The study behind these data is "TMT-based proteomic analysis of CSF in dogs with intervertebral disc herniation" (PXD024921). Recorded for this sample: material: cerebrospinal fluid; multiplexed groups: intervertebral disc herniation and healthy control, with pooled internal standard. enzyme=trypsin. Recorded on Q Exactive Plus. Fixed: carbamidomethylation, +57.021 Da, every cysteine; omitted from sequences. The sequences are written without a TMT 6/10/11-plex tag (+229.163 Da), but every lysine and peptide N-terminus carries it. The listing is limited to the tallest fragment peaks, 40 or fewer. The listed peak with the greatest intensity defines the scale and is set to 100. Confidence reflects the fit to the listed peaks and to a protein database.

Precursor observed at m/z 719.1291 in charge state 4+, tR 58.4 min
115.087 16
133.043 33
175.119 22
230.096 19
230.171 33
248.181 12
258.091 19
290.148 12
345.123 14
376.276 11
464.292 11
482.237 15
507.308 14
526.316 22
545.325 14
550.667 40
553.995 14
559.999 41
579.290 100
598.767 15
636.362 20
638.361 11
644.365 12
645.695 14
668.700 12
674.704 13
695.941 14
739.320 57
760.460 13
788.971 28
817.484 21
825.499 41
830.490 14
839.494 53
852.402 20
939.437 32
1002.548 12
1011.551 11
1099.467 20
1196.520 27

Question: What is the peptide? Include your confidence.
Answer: GKKPYEEGTPCSLCPSGYR - firm

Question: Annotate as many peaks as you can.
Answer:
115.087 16 unassigned
133.043 33 imm C(cam)
175.119 22 y1+
230.096 19 internal-PC-CO
230.171 33 tag ion
248.181 12 unassigned
258.091 19 internal-PC
290.148 12 y5++
345.123 14 internal-PCS
376.276 11 unassigned
464.292 11 b6+++
482.237 15 y4+
507.308 14 b7+++
526.316 22 b8+++
545.325 14 unassigned
550.667 40 unassigned
553.995 14 unassigned
559.999 41 b9+++
579.290 100 y5+
598.767 15 y10++
636.362 20 unassigned
638.361 11 unassigned
644.365 12 unassigned
645.695 14 b11+++
668.700 12 unassigned
674.704 13 b12+++
695.941 14 b6++
739.320 57 y6+
760.460 13 b7++
788.971 28 b8++
817.484 21 unassigned
825.499 41 unassigned
830.490 14 b9-H2O++
839.494 53 b9++
852.402 20 y7+
939.437 32 y8+
1002.548 12 b12-H2O++
1011.551 11 b12++
1099.467 20 y9+
1196.520 27 y10+

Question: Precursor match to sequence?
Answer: +1.8 ppm, based on a calculated m/z of 719.1278.

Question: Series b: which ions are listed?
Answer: b6, b7, b8, b9, b11 and b12.